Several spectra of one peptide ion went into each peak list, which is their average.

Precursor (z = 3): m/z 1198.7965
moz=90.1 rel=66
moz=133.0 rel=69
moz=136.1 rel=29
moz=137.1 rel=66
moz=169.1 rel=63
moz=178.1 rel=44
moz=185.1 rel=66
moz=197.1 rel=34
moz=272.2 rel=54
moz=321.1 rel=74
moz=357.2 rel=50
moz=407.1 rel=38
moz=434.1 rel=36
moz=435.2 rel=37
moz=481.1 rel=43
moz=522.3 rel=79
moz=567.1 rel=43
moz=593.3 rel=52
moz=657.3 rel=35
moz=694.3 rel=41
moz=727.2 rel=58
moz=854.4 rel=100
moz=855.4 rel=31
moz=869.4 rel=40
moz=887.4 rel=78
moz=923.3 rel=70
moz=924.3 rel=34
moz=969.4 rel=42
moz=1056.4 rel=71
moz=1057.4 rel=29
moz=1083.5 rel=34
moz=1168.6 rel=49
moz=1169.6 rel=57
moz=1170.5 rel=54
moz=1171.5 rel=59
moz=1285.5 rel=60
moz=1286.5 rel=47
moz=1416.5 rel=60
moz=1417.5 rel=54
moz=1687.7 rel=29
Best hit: MSKC[Carbamidomethyl]SADETPVC[Carbamidomethyl]CCMDVGTIMDNSDC[Carbamidomethyl]TASYSR
Posterior probability: 60%
Identified fragments: 136.1 (immonium Y)

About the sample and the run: Sample: Escherichia coli. Spectra were acquired by HCD fragmentation. Expect fragment mass errors of up to 0.5 m/z.